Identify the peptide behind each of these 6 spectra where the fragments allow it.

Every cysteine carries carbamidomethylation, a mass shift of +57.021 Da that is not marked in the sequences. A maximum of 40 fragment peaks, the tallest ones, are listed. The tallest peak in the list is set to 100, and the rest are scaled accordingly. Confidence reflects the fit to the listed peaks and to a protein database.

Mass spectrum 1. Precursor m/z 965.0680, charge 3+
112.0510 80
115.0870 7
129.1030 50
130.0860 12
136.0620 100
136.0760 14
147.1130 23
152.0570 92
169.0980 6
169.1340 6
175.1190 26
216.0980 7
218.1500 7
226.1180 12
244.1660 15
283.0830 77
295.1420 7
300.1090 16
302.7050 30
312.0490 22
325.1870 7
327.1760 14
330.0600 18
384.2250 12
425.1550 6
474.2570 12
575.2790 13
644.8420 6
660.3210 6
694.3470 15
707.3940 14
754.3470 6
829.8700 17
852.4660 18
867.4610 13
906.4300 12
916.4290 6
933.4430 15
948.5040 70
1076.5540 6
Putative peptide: TRS(+79.97)PDYQQQYESTRS(+79.97)PDYQNAAK
ID confidence: 50%
Alternatives: TRS(+79.97)PDYQQQYES(+79.97)TRSPDYQNAAK 15%; T(+79.97)RSPDYQQQYESTRS(+79.97)PDYQNAAK 10%; TRS(+79.97)PDYQQQYEST(+79.97)RSPDYQNAAK 5%
The peaks do not settle the modification site.
Neutral mass: 2892.182 Da
Fragment assignments under the best match:
mz,ion
147.11,y1
218.15,y2
694.35,y6
906.43,y8
425.16,b3
129.10,y1-18
130.09,y1-17
660.32,y12-98^2+
327.18,b3-98
136.08,imm Y

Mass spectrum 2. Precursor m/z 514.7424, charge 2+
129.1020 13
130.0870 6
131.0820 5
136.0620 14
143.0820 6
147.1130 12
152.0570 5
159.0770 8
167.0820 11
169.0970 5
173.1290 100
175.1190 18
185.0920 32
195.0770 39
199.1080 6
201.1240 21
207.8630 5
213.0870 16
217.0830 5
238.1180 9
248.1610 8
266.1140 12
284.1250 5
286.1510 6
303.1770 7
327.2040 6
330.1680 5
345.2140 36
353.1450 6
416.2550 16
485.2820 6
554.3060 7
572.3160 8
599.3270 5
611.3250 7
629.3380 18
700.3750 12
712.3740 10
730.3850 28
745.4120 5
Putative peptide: SLTGSS(+79.97)LQR
ID confidence: 75%
Alternatives: SLTGS(+79.97)SLQR 25%
The peaks do not settle the modification site.
Protein's organism: Neurospora crassa; Neutral mass: 1027.470 Da
Fragment assignments under the best match:
mz,ion
175.12,y1
303.18,y2
416.26,y3
201.12,b2
286.15,y2-17
485.28,y4-98
572.32,y5-98
629.34,y6-98
730.39,y7-98
173.13,a2
131.08,internal TG-28
159.08,internal TG

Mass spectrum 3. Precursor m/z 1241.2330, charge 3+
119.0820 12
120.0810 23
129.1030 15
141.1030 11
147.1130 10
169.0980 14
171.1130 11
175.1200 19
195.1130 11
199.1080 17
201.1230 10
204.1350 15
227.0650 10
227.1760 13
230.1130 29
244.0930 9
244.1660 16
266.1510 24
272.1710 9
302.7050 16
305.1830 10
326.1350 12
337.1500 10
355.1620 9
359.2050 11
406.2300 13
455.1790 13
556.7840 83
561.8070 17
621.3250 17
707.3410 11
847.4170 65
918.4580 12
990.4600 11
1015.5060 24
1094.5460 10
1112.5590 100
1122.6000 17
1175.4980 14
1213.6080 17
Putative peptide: ALPTSS(+79.97)PTATTTTSSADFSSSLSTETPPAPESQTTGK
ID confidence: 20%
Alternatives: ALPTSSPTATTTTSSADFSSSLS(+79.97)TETPPAPESQTTGK 10%; ALPTSSPTATTTTSSADFSSS(+79.97)LSTETPPAPESQTTGK 5%; ALPTS(+79.97)SPTATTTTSSADFSSSLSTETPPAPESQTTGK 5%
The peaks do not settle the modification site.
Neutral mass: 3720.677 Da
Fragment assignments under the best match:
mz,ion
147.11,y1
204.14,y2
305.18,y3
406.23,y4
621.33,y6
847.42,y8
918.46,y9
1015.51,y10
1112.56,y11
556.78,y11^2+
1213.61,y12
129.10,y1-18
1094.55,y11-18
141.10,internal PA-28
169.10,internal PA
171.11,internal PT-28
195.11,internal PP
199.11,internal PT
201.12,internal SL
230.11,internal QT
266.15,internal PPA
120.08,imm F

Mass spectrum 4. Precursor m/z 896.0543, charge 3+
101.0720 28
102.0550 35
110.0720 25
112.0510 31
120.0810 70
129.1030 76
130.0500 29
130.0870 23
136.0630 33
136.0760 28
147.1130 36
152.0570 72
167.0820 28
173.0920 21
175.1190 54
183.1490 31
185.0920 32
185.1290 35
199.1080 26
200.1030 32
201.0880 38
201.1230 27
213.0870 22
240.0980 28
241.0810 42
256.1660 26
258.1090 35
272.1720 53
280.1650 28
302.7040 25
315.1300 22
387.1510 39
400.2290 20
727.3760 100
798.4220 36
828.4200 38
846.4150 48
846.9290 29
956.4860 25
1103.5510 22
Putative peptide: AQDPDTTMEGES(+79.97)QLFQTPTEQPR
ID confidence: 55%
Alternatives: AQDPDTT(+79.97)MEGESQLFQTPTEQPR 20%; AQDPDT(+79.97)TMEGESQLFQTPTEQPR 15%
The peaks do not settle the modification site.
Protein's organism: Neurospora crassa; Neutral mass: 2685.141 Da
Fragment assignments under the best match:
mz,ion
175.12,y1
272.17,y2
400.23,y3
727.38,y6
828.42,y7
956.49,y8
1103.55,y9
200.10,b2
315.13,b3
101.07,imm Q
102.06,imm E
120.08,imm F

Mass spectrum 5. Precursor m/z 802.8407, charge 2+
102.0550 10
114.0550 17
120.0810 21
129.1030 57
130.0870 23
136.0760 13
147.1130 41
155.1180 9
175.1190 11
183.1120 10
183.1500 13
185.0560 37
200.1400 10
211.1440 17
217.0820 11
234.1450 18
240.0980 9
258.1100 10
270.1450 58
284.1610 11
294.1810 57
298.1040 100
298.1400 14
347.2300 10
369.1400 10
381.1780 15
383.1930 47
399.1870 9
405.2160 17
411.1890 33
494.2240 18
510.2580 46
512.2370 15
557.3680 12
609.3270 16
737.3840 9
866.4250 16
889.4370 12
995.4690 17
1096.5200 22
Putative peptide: (+42.01)-ADS(+79.97)LTEEQVSEFK
ID confidence: 99%
Elemental formula: C65H102N15O30P; Theoretical neutral mass: 1603.6655 Da; Mass error: +0.9 ppm; Backbone bonds with an ion: 9 of 12; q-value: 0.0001; Protein's organism: Neurospora crassa; Neutral mass: 1603.667 Da
Fragment assignments:
mz,ion
147.11,y1
294.18,y2
510.26,y4
609.33,y5
737.38,y6
866.43,y7
995.47,y8
1096.52,y9
114.06,b1
129.10,y1-18
130.09,y1-17
405.22,y3-18
298.10,b3-98
411.19,b4-98
512.24,b5-98
217.08,internal SE
240.10,internal EQ-18
258.11,internal EQ
102.06,imm E
120.08,imm F

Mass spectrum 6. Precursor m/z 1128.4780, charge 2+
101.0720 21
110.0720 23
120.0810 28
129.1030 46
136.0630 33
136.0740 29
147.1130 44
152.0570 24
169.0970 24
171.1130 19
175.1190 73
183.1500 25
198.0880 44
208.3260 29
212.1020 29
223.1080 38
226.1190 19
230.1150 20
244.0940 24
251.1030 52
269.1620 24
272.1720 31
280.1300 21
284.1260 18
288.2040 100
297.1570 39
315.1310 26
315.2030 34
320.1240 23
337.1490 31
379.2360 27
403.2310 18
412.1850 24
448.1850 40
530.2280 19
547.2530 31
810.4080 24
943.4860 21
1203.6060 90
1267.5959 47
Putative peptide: SYSQVDQT(+79.97)PYTEM(+15.99)VQDLR
ID confidence: 65%
Alternatives: SYS(+79.97)QVDQTPYTEM(+15.99)VQDLR 20%
The peaks do not settle the modification site.
Protein's organism: Neurospora crassa; Neutral mass: 2254.941 Da
Fragment assignments under the best match:
mz,ion
175.12,y1
288.20,y2
403.23,y3
1267.60,y10
251.10,b2
943.49,y8-64
1203.61,y10-64
320.12,b3-18
448.19,b4-18
547.25,b5-18
223.11,a2
101.07,imm Q
136.07,imm Y

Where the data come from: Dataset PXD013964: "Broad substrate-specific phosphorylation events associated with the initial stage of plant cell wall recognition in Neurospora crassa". Source species: Neurospora crassa. Digested with trypsin. Acquired on Q Exactive.